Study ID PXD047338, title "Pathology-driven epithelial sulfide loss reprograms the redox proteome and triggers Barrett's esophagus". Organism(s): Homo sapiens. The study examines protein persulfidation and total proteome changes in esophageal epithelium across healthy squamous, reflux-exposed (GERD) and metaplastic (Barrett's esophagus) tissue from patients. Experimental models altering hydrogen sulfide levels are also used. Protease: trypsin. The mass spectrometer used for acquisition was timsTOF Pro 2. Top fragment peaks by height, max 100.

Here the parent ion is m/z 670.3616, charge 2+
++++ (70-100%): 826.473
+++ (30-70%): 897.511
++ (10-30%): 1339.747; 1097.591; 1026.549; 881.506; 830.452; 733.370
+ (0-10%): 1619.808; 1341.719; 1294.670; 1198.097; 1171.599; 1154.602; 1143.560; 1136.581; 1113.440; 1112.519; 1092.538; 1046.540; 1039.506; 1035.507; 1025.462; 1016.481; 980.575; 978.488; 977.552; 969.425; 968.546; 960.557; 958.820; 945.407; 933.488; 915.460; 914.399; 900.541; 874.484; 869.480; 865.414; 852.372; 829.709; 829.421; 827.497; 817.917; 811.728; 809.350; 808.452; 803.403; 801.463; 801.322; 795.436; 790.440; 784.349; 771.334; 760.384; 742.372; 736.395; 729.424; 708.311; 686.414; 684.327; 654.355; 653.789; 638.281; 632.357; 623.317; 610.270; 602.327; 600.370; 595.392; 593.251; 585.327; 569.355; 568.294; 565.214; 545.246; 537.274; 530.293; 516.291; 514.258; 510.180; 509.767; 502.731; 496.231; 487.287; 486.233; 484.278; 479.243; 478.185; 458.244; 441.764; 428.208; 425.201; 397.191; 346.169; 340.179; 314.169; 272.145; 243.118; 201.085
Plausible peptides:
#1 EIAEAPELGAALR | 0.90
Mods: none
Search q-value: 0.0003
Protein: Bcl-2/adenovirus E1B 19 kDa-interacting protein 2-like protein (BNIPL, Q7Z465)
Residues: 17-29
Order not fixed by the main ion series: E1-I2, E7-R13
Interpreted peaks:
- 201.085: int. AE
- 314.169: b3
- 425.201: b4-H2O
- 729.424: y7
- 826.473: y8
- 897.511: y9
- 1026.549: y10
- 1097.591: y11